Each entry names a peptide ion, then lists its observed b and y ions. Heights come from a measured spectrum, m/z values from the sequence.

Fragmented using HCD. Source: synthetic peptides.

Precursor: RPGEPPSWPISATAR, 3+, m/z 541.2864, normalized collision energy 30
mz=175.119 ab=5.0 id=y1
mz=269.143 ab=4.0 id=b5^2
mz=317.669 ab=2.0 id=b6^2
mz=347.204 ab=4.0 id=y3
mz=358.208 ab=52.0 id=y7^2
mz=361.185 ab=3.0 id=b7^2
mz=418.241 ab=10.0 id=y4
mz=440.225 ab=28.0 id=b4
mz=451.248 ab=3.0 id=y8^2
mz=454.225 ab=11.0 id=b8^2
mz=502.751 ab=11.0 id=b9^2
mz=505.273 ab=87.0 id=y5
mz=537.278 ab=11.0 id=b5
mz=559.293 ab=2.0 id=b10^2
mz=591.817 ab=2.0 id=y11^2
mz=618.357 ab=34.0 id=y6
mz=715.410 ab=100.0 id=y7
mz=721.363 ab=47.0 id=b7
mz=901.489 ab=2.0 id=y8
mz=907.442 ab=49.0 id=b8
mz=988.521 ab=2.0 id=y9

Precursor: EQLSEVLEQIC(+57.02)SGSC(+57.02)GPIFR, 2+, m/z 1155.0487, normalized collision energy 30
mz=175.119 ab=17.0 id=y1
mz=258.108 ab=38.0 id=b2
mz=322.187 ab=15.0 id=y2
mz=371.193 ab=19.0 id=b3
mz=458.225 ab=3.0 id=b4
mz=532.324 ab=10.0 id=y4
mz=587.267 ab=13.0 id=b5
mz=589.346 ab=26.0 id=y5
mz=686.336 ab=25.0 id=b6
mz=749.376 ab=16.0 id=y6
mz=799.420 ab=16.0 id=b7
mz=836.408 ab=14.0 id=y7
mz=893.430 ab=29.0 id=y8
mz=928.462 ab=9.0 id=b8
mz=980.462 ab=37.0 id=y9
mz=1056.521 ab=8.0 id=b9
mz=1140.492 ab=100.0 id=y10
mz=1253.577 ab=44.0 id=y11
mz=1381.635 ab=46.0 id=y12
mz=1510.678 ab=43.0 id=y13
mz=1623.762 ab=25.0 id=y14
mz=1722.830 ab=8.0 id=y15

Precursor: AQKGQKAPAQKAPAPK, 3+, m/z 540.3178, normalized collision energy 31
mz=200.103 ab=37.9 id=b2
mz=244.166 ab=48.3 id=y2
mz=356.709 ab=20.7 id=b7^2
mz=385.219 ab=13.8 id=b4
mz=405.235 ab=6.9 id=b8^2
mz=412.255 ab=10.3 id=y4
mz=454.272 ab=55.2 id=y9^2
mz=483.293 ab=17.2 id=y5
mz=489.790 ab=13.8 id=y10^2
mz=504.783 ab=10.3 id=b10^2
mz=604.349 ab=13.8 id=b12^2
mz=611.388 ab=20.7 id=y6
mz=646.378 ab=79.3 id=y13^2
mz=688.394 ab=24.1 id=b14^2
mz=710.425 ab=100.0 id=y14^2
mz=712.410 ab=17.2 id=b7
mz=907.536 ab=24.1 id=y9

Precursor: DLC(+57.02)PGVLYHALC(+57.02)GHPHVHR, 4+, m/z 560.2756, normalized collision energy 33
mz=175.119 ab=39.0 id=y1
mz=229.118 ab=34.0 id=b2
mz=274.656 ab=11.0 id=y4^2
mz=312.178 ab=16.0 id=y2
mz=323.183 ab=48.0 id=y5^2
mz=389.149 ab=21.0 id=b3
mz=391.712 ab=5.0 id=y6^2
mz=411.246 ab=18.0 id=y3
mz=420.223 ab=2.0 id=y7^2
mz=440.888 ab=18.0 id=y11^3
mz=495.242 ab=6.0 id=y12^3
mz=500.238 ab=8.0 id=y8^2
mz=532.937 ab=12.0 id=y13^3
mz=548.305 ab=13.0 id=y4
mz=556.780 ab=24.0 id=y9^2
mz=565.960 ab=8.0 id=y14^3
mz=584.967 ab=20.0 id=y15^3
mz=592.299 ab=42.0 id=y10^2
mz=617.318 ab=86.0 id=y16^3
mz=645.358 ab=100.0 id=y5
mz=660.828 ab=72.0 id=y11^2
mz=670.661 ab=16.0 id=y17^3
mz=742.360 ab=48.0 id=y12^2
mz=782.417 ab=6.0 id=y6
mz=798.902 ab=45.0 id=y13^2
mz=839.438 ab=11.0 id=y7
mz=848.436 ab=10.0 id=y14^2
mz=876.947 ab=22.0 id=y15^2
mz=925.473 ab=8.0 id=y16^2
mz=999.469 ab=17.0 id=y8
mz=1112.553 ab=15.0 id=y9
mz=1183.590 ab=13.0 id=y10

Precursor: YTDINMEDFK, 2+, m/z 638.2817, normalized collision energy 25
mz=147.113 ab=7.0 id=y1
mz=265.118 ab=62.0 id=b2
mz=294.181 ab=26.0 id=y2
mz=380.145 ab=42.0 id=b3
mz=409.208 ab=12.0 id=y3
mz=448.713 ab=1.0 id=y7^2
mz=493.229 ab=7.0 id=b4
mz=538.251 ab=13.0 id=y4
mz=556.750 ab=6.0 id=y9^2
mz=607.272 ab=4.0 id=b5
mz=669.291 ab=16.0 id=y5
mz=738.313 ab=2.0 id=b6
mz=783.334 ab=56.0 id=y6
mz=896.418 ab=24.0 id=y7
mz=982.382 ab=3.0 id=b8
mz=1011.445 ab=100.0 id=y8
mz=1112.493 ab=32.0 id=y9

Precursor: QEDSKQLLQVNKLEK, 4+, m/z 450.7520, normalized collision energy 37
mz=147.113 ab=86.0 id=y1
mz=258.108 ab=8.0 id=b2
mz=276.155 ab=48.0 id=y2
mz=294.635 ab=5.0 id=b5^2
mz=316.192 ab=10.0 id=y5^2
mz=365.727 ab=14.0 id=y6^2
mz=373.135 ab=9.0 id=b3
mz=389.239 ab=83.0 id=y3
mz=429.756 ab=14.0 id=y7^2
mz=460.167 ab=7.0 id=b4
mz=471.256 ab=10.0 id=b12^3
mz=471.748 ab=4.0 id=b8^2
mz=476.624 ab=4.0 id=y12^3
mz=486.298 ab=25.0 id=y8^2
mz=517.334 ab=48.0 id=y4
mz=542.840 ab=4.0 id=y9^2
mz=588.262 ab=41.0 id=b5
mz=606.869 ab=4.0 id=y10^2
mz=631.377 ab=100.0 id=y5
mz=642.333 ab=6.0 id=b11^2
mz=730.446 ab=95.0 id=y6
mz=829.405 ab=3.0 id=b7
mz=858.504 ab=43.0 id=y7
mz=971.588 ab=15.0 id=y8

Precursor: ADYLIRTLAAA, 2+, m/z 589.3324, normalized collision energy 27
mz=161.092 ab=60.0 id=y2
mz=187.071 ab=17.0 id=b2
mz=232.129 ab=17.0 id=y3
mz=350.135 ab=52.0 id=b3
mz=446.261 ab=2.0 id=y5
mz=463.219 ab=17.0 id=b4
mz=473.771 ab=13.0 id=b8^2
mz=496.300 ab=2.0 id=y9^2
mz=509.290 ab=26.0 id=b9^2
mz=544.809 ab=7.0 id=b10^2
mz=576.303 ab=5.0 id=b5
mz=602.362 ab=43.0 id=y6
mz=715.446 ab=73.0 id=y7
mz=732.404 ab=12.0 id=b6
mz=828.530 ab=42.0 id=y8
mz=833.452 ab=18.0 id=b7
mz=946.536 ab=47.0 id=b8
mz=991.594 ab=21.0 id=y9
mz=1017.573 ab=100.0 id=b9
mz=1088.610 ab=14.0 id=b10
mz=1106.620 ab=3.0 id=y10

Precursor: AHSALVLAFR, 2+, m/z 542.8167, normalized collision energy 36
mz=175.119 ab=15.0 id=y1
mz=209.103 ab=99.0 id=b2
mz=296.135 ab=16.0 id=b3
mz=322.187 ab=3.0 id=y2
mz=367.172 ab=4.0 id=b4
mz=393.224 ab=5.0 id=y3
mz=480.257 ab=3.0 id=b5
mz=506.309 ab=11.0 id=y4
mz=507.298 ab=10.0 id=y9^2
mz=579.325 ab=2.0 id=b6
mz=605.377 ab=15.0 id=y5
mz=718.461 ab=18.0 id=y6
mz=789.498 ab=35.0 id=y7
mz=876.530 ab=100.0 id=y8

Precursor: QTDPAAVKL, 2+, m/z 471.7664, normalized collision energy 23
mz=132.102 ab=19.0 id=y1
mz=230.114 ab=19.0 id=b2
mz=260.197 ab=100.0 id=y2
mz=299.700 ab=91.0 id=y6^2
mz=345.140 ab=16.0 id=b3
mz=357.213 ab=18.0 id=y7^2
mz=359.265 ab=36.0 id=y3
mz=406.219 ab=11.0 id=b8^2
mz=430.302 ab=41.0 id=y4
mz=501.340 ab=16.0 id=y5
mz=584.267 ab=9.0 id=b6
mz=598.392 ab=99.0 id=y6
mz=683.336 ab=27.0 id=b7
mz=713.419 ab=43.0 id=y7
mz=814.467 ab=18.0 id=y8

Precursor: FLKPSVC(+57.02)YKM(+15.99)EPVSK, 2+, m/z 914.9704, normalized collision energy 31
mz=147.113 ab=2.0 id=y1
mz=234.145 ab=28.0 id=y2
mz=261.160 ab=25.0 id=b2
mz=389.255 ab=7.0 id=b3
mz=430.266 ab=39.0 id=y4
mz=486.307 ab=7.0 id=b4
mz=559.309 ab=6.0 id=y5
mz=672.320 ab=6.0 id=y11^2
mz=672.408 ab=6.0 id=b6
mz=706.344 ab=11.0 id=y6
mz=720.847 ab=63.0 id=y12^2
mz=784.894 ab=48.0 id=y13^2
mz=834.439 ab=10.0 id=y7
mz=841.918 ab=12.0 id=b14^2
mz=997.502 ab=10.0 id=y8
mz=1123.597 ab=4.0 id=b9
mz=1157.533 ab=23.0 id=y9
mz=1256.601 ab=6.0 id=y10
mz=1343.633 ab=7.0 id=y11
mz=1399.675 ab=5.0 id=b11
mz=1440.686 ab=100.0 id=y12

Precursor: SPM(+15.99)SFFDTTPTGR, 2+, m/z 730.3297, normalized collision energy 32
mz=175.119 ab=21.0 id=y1
mz=185.092 ab=11.0 id=b2
mz=232.140 ab=100.0 id=y2
mz=332.127 ab=9.0 id=b3
mz=419.159 ab=8.0 id=b4
mz=430.241 ab=28.0 id=y4
mz=531.289 ab=10.0 id=y5
mz=566.228 ab=3.0 id=b5
mz=632.336 ab=32.0 id=y6
mz=686.814 ab=7.0 id=y12^2
mz=747.363 ab=30.0 id=y7
mz=828.323 ab=3.0 id=b7
mz=894.432 ab=51.0 id=y8
mz=1041.500 ab=20.0 id=y9
mz=1128.532 ab=34.0 id=y10
mz=1275.567 ab=8.0 id=y11

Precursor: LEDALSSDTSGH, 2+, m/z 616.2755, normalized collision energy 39
mz=156.077 ab=100.0 id=y1
mz=213.098 ab=59.0 id=y2
mz=243.134 ab=47.0 id=b2
mz=300.130 ab=42.0 id=y3
mz=358.161 ab=62.0 id=b3
mz=401.178 ab=31.0 id=y4
mz=429.198 ab=11.0 id=b4
mz=516.205 ab=16.0 id=y5
mz=603.237 ab=20.0 id=y6
mz=690.269 ab=59.0 id=y7
mz=803.353 ab=20.0 id=y8
mz=874.390 ab=10.0 id=y9
mz=989.417 ab=16.0 id=y10
mz=1118.460 ab=5.0 id=y11

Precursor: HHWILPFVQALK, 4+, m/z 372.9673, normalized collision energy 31
mz=147.113 ab=60.0 id=y1
mz=231.106 ab=5.0 id=b3^2
mz=260.197 ab=29.0 id=y2
mz=275.125 ab=44.0 id=b2
mz=287.648 ab=13.0 id=b4^2
mz=331.234 ab=31.0 id=y3
mz=344.190 ab=27.0 id=b5^2
mz=392.716 ab=39.0 id=b6^2
mz=459.293 ab=22.0 id=y4
mz=461.204 ab=31.0 id=b3
mz=558.361 ab=9.0 id=y5
mz=574.288 ab=61.0 id=b4
mz=687.373 ab=100.0 id=b5
mz=931.494 ab=7.0 id=b7